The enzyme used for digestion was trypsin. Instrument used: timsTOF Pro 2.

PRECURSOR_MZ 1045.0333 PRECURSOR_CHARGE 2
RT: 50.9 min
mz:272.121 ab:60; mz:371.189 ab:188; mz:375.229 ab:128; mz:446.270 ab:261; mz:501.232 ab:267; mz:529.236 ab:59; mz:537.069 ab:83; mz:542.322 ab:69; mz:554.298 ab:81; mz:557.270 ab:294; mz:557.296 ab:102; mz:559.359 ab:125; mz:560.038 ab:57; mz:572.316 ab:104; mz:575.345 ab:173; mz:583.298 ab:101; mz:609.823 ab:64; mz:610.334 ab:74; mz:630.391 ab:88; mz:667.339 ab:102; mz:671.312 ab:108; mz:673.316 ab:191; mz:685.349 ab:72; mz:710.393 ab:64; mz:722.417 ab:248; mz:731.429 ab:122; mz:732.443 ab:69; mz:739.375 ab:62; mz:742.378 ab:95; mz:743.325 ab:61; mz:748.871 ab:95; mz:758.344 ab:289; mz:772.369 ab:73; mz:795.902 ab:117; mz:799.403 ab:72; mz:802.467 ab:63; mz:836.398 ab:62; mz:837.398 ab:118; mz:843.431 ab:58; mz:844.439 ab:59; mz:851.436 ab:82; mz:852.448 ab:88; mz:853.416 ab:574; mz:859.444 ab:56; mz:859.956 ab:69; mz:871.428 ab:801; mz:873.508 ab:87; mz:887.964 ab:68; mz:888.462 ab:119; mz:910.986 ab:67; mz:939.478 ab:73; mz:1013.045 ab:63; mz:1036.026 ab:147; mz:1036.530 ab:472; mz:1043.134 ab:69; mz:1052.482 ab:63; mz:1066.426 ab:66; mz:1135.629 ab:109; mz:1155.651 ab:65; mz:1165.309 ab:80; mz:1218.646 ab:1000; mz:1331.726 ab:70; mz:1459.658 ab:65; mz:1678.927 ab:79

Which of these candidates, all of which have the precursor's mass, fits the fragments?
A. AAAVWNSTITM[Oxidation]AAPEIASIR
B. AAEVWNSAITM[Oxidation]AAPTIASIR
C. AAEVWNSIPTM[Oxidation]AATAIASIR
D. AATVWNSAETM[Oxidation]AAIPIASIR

C, sequence AAEVWNSIPTM[Oxidation]AATAIASIR.

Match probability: 0.99
Ions assigned: 375.229 (y3), 446.270 (y4), 559.359 (y5), 630.391 (y6), 731.429 (y7), 802.467 (y8), 873.508 (y9), 1218.646 (y12), 609.823 (y12(2+)), 1331.726 (y13), 859.956 (y16(2+)), 272.121 (b3), 371.189 (b4), 557.270 (b5), 671.312 (b6), 758.344 (b7), 871.428 (b8), 1459.658 (b14), 542.322 (y5-NH3), 851.436 (y16-NH3(2+)), 853.416 (b8-H2O), 1052.482 (b10-NH3), 843.431 (a8), 1036.026 (parent-H2O(2+)), 1036.530 (parent-NH3(2+)), 529.236 (int(EVWN)), 844.439 (a8 iso1)